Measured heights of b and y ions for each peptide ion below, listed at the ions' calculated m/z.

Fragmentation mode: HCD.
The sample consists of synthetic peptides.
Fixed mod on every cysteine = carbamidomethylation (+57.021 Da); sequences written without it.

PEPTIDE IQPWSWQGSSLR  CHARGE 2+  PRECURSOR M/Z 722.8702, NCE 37
175.119 / 12 y(1)
242.150 / 17 b(2)
288.203 / 2 y(2)
375.235 / 3 y(3)
462.267 / 3 y(4)
519.289 / 20 y(5)
602.299 / 4 y(10)^2+
647.347 / 20 y(6)
833.426 / 25 y(7)
920.458 / 75 y(8)
1070.505 / 1 b(9)
1106.538 / 28 y(9)
1203.591 / 100 y(10)

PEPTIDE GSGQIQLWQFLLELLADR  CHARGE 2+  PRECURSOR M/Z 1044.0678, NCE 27
175.119 / 23 y(1)
330.141 / 11 b(4)
361.183 / 21 y(3)
443.225 / 24 b(5)
474.267 / 11 y(4)
571.283 / 7 b(6)
587.351 / 21 y(5)
684.367 / 20 b(7)
716.394 / 28 y(6)
829.478 / 25 y(7)
870.447 / 7 b(8)
942.562 / 23 y(8)
1015.557 / 11 y(17)^2+
1089.630 / 47 y(9)
1217.689 / 74 y(10)
1258.658 / 8 b(11)
1403.768 / 100 y(11)
1516.852 / 54 y(12)
1644.911 / 50 y(13)
1757.995 / 9 y(14)

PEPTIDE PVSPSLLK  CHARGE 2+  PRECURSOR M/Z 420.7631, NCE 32
147.113 / 38 y(1)
197.128 / 54 b(2)
260.197 / 35 y(2)
279.186 / 3 y(5)^2+
284.160 / 30 b(3)
373.281 / 17 y(3)
381.213 / 1 b(4)
460.313 / 9 y(4)
468.245 / 11 b(5)
557.366 / 49 y(5)
581.329 / 10 b(6)
644.398 / 100 y(6)
694.413 / 1 b(7)
743.466 / 35 y(7)

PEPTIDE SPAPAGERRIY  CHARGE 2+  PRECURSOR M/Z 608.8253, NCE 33
182.081 / 15 y(1)
185.092 / 100 b(2)
256.129 / 73 b(3)
353.182 / 4 b(4)
397.219 / 6 y(6)^2+
424.219 / 5 b(5)
451.266 / 16 y(3)
461.746 / 74 b(9)^2+
481.264 / 98 y(8)^2+
516.783 / 37 y(9)^2+
518.288 / 16 b(10)^2+
565.309 / 51 y(10)^2+
607.367 / 78 y(4)
610.283 / 38 b(7)
864.469 / 8 y(7)
961.521 / 57 y(8)
1032.558 / 13 y(9)

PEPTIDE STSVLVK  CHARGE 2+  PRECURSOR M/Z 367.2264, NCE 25
147.113 / 15 y(1)
189.087 / 31 b(2)
246.181 / 15 y(2)
273.186 / 1 y(5)^2+
323.710 / 4 y(6)^2+
359.265 / 17 y(3)
375.187 / 1 b(4)
458.334 / 11 y(4)
488.271 / 1 b(5)
545.366 / 100 y(5)
646.413 / 16 y(6)

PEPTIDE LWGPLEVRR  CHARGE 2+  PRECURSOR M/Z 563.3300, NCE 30
175.119 / 55 y(1)
300.171 / 30 b(2)
357.192 / 9 b(3)
385.238 / 39 y(6)^2+
413.748 / 100 y(7)^2+
430.288 / 22 y(3)
506.788 / 84 y(8)^2+
696.372 / 5 b(6)
769.468 / 14 y(6)
826.489 / 66 y(7)
951.541 / 24 b(8)

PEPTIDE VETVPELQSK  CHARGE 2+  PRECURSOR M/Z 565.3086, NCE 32
147.113 / 14 y(1)
229.118 / 40 b(2)
234.145 / 4 y(2)
330.166 / 24 b(3)
351.195 / 14 y(6)^2+
362.203 / 6 y(3)
475.287 / 9 y(4)
701.383 / 100 y(6)
800.451 / 9 y(7)
901.499 / 27 y(8)
1030.542 / 3 y(9)

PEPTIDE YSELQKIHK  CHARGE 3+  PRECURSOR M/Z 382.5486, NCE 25
147.113 / 9 y(1)
199.132 / 1 y(3)^2+
251.103 / 4 b(2)
263.179 / 1 y(4)^2+
284.172 / 6 y(2)
327.208 / 1 y(5)^2+
380.145 / 2 b(3)
383.750 / 12 y(6)^2+
397.256 / 5 y(3)
448.272 / 13 y(7)^2+
491.788 / 100 y(8)^2+
493.229 / 1 b(4)
500.267 / 1 b(8)^2+
525.351 / 7 y(4)
653.409 / 6 y(5)
766.493 / 7 y(6)
862.467 / 1 b(7)

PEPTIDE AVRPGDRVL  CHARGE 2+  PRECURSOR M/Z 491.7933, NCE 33
132.102 / 14 y(1)
171.113 / 14 b(2)
231.170 / 7 y(2)
327.214 / 36 b(3)
328.690 / 10 y(6)^2+
376.712 / 49 b(7)^2+
387.271 / 27 y(3)
406.741 / 12 y(7)^2+
559.320 / 7 y(5)
596.315 / 40 b(6)
656.373 / 100 y(6)